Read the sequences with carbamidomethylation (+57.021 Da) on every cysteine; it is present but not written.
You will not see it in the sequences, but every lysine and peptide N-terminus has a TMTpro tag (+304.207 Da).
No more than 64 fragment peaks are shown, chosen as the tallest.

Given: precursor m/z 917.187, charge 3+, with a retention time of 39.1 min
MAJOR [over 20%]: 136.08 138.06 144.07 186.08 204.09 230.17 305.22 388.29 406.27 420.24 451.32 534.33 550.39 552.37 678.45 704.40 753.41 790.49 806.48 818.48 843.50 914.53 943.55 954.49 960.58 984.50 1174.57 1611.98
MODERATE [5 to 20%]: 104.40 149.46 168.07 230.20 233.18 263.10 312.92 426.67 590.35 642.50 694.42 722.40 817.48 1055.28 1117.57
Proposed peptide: TQSTFDPFEKPANQVK (confidence 99%)
Modified residues: only the fixed ones
Elemental formula: C106[13C]21H200N24[15N]6O36
Intensity explained: 37%
Taxon: Mus musculus
Neutral mass: 2748.539 Da
Peaks accounted for:
984.50: b6
960.58: y6
451.32: y1
305.22: tag ion
806.48: PFEK internal
704.40: b4-H2O
406.27: b1
534.33: b2
943.55: y6-NH3
550.39: y2
678.45: y3
722.40: b4

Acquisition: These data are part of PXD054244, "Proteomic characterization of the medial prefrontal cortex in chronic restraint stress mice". Species of origin: Mus musculus. Experimental condition: material: medial prefrontal cortex. Digestion protease: trypsin. The instrument used was Orbitrap Fusion Lumos.